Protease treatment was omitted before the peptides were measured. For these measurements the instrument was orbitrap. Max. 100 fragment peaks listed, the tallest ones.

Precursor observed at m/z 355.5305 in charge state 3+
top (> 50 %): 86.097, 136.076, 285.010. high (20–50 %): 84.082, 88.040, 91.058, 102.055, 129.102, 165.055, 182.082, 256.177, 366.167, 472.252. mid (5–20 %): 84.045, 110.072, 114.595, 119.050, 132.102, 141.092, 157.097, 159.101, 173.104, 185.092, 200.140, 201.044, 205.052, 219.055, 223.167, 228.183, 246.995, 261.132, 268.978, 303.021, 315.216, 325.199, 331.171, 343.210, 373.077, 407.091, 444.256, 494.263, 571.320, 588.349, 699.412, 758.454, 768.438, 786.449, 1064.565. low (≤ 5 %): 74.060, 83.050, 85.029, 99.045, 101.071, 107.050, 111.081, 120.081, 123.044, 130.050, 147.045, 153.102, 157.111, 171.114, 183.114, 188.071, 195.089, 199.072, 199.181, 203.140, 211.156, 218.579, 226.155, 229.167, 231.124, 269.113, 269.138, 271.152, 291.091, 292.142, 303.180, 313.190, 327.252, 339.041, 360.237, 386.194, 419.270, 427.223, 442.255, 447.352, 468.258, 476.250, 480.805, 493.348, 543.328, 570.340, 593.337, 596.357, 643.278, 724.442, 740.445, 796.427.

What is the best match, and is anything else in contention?
RVSEVKPSY
Conf.: 99%

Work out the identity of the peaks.
182.082 = y(1), 269.113 = y(2), 366.167 = y(3), 494.263 = y(4), 593.337 = y(5), 256.177 = b(2), 343.210 = b(3), 472.252 = b(4), 571.320 = b(5), 699.412 = b(6), 442.255 = b(8)(2+), 476.250 = y(4)-H2O, 120.081 = b(2)-NH3(2+), 325.199 = b(3)-H2O, 228.183 = a(2), 315.216 = a(3), 444.256 = a(4), 543.328 = a(5), 313.190 = int. KPS, 84.045 = E-H2O immonium, 84.082 = K-NH3 immonium, 102.055 = E immonium, 136.076 = Y immonium

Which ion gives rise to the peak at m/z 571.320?
m/z 571.320 is assigned as b(5), that is, the first 5 residues (RVSEV), charge 1+.